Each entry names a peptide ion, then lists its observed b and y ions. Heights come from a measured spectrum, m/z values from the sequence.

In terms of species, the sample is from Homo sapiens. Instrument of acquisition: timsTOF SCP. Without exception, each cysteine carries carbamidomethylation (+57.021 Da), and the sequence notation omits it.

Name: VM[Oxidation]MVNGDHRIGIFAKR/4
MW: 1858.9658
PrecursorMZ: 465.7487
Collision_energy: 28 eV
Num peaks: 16
247.111 776 b2
303.214 268 y2
374.251 348 y3
378.152 205 b3
477.220 589 b4
480.809 999 y8++
521.319 606 y4
549.338 740 y9++
585.281 178 b10++
613.792 990 b11++
635.362 633 y11++
691.425 401 y6
692.384 250 y12++
741.918 776 y13++
779.387 500 b14++
804.509 312 y7

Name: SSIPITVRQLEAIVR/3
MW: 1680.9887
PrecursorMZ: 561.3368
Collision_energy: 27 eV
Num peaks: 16
288.155 113 b3
294.179 107 y5++
385.208 175 b4
387.271 135 y3
458.309 152 y4
492.801 149 y8++
542.335 304 y9++
587.351 183 y5
592.859 563 y10++
599.340 141 b6
649.401 155 y11++
697.928 999 y12++
698.408 445 b7
700.435 138 y6
797.986 228 y14++
828.494 211 y7

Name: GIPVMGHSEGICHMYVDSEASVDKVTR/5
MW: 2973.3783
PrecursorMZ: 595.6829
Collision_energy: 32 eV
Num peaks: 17
276.167 420 y2
359.216 982 y6++
375.235 411 y3
402.732 487 y7++
438.251 537 y8++
502.772 562 y9++
503.330 680 y4
546.288 881 y10++
603.802 714 y11++
618.357 764 y5
653.336 369 y12++
717.425 697 y6
734.868 680 y13++
804.457 999 y7
875.495 395 y8
1050.453 134 b19++
1091.569 428 y10

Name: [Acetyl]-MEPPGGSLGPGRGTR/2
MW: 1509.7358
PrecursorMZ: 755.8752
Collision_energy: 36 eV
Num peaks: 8
303.101 999 b2
489.289 370 y4
643.363 887 y6
700.385 629 y7
957.522 101 y10
1014.544 202 y11
1111.597 517 y12
1336.631 101 b14

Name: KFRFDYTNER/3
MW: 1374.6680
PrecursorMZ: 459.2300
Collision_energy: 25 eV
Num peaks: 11
304.162 281 y2
341.661 551 y5++
347.687 443 b5++
399.175 313 y6++
418.204 788 y3
519.252 999 y4
550.760 270 y8++
624.294 756 y9++
682.315 232 y5
694.367 286 b5
944.411 130 y7

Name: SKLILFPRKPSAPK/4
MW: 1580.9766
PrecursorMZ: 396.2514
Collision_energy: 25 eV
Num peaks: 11
315.203 662 y3
329.218 589 b3
440.772 873 y8++
442.302 725 b4
499.287 778 y5
514.306 894 y9++
555.386 379 b5
570.848 831 y10++
627.382 820 y6
627.390 999 y11++
783.484 242 y7

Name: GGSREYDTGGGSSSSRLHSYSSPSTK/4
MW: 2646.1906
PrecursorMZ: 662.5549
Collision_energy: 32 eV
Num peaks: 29
325.648 778 b6++
335.193 402 y3
358.183 335 b4
432.245 382 y4
433.686 905 b8++
462.196 382 b9++
487.226 248 b5
490.707 999 b10++
519.277 369 y5
562.734 409 b12++
606.309 349 y6
650.289 194 b6
675.344 496 y12++
718.860 127 y13++
762.376 557 y14++
765.316 309 b7
769.373 261 y7
771.332 543 b16++
805.892 456 y15++
834.403 382 y16++
856.405 456 y8
862.914 744 y17++
866.364 208 b8
891.424 711 y18++
923.385 168 b9
939.920 429 b19++
941.948 60 y19++
980.407 194 b10
1021.452 563 b20++

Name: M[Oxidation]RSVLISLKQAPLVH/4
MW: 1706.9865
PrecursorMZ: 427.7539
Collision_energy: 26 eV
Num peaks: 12
233.145 598 y4++
255.145 430 y2
391.176 570 b3
396.740 803 y7++
465.282 616 y4
490.244 887 b4
496.798 681 y9++
536.319 803 y5
553.340 327 y10++
603.328 999 b5
664.378 280 y6
716.412 541 b6

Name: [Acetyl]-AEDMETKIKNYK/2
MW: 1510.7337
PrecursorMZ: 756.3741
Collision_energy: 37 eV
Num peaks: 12
310.176 579 y2
358.124 675 b3
424.219 999 y3
489.165 342 b4
552.314 289 y4
618.208 508 b5
665.398 500 y5
719.255 500 b6
793.493 88 y6
847.350 430 b7
894.541 500 y7
960.434 570 b8

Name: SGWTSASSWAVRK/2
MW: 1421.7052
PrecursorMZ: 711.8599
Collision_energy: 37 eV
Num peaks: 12
331.140 825 b3
402.282 999 y3
432.188 898 b4
473.319 666 y4
519.220 145 b5
590.257 854 b6
659.399 724 y5
746.431 695 y6
833.463 680 y7
904.500 652 y8
991.532 594 y9
1092.580 463 y10